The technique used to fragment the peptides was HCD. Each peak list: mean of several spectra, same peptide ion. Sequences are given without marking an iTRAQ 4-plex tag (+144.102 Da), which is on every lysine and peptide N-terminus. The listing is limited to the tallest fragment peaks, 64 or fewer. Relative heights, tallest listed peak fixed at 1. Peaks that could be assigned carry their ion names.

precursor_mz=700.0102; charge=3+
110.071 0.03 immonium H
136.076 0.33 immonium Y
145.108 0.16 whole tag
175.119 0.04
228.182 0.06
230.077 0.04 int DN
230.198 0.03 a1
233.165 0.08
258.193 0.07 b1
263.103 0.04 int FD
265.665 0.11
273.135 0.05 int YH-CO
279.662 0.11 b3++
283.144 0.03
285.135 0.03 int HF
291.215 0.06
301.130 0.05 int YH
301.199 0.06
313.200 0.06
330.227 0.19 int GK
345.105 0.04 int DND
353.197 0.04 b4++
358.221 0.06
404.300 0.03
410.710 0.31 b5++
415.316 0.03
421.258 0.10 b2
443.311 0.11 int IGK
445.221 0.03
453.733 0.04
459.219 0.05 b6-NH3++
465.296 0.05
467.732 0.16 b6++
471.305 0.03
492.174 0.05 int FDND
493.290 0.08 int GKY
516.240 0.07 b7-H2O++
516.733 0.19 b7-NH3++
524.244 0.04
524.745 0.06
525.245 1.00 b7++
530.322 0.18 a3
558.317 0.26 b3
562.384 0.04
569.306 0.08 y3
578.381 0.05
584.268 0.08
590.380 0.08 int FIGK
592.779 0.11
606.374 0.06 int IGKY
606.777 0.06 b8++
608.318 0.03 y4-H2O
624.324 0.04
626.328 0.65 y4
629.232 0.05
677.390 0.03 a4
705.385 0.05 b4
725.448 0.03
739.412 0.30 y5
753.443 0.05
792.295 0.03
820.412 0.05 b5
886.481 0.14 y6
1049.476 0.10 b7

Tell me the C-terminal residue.
Aspartate, symbol D.

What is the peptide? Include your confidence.
IYHFDNDYFIGKYD
Conf.: 0.99
Alternative assignments: n/a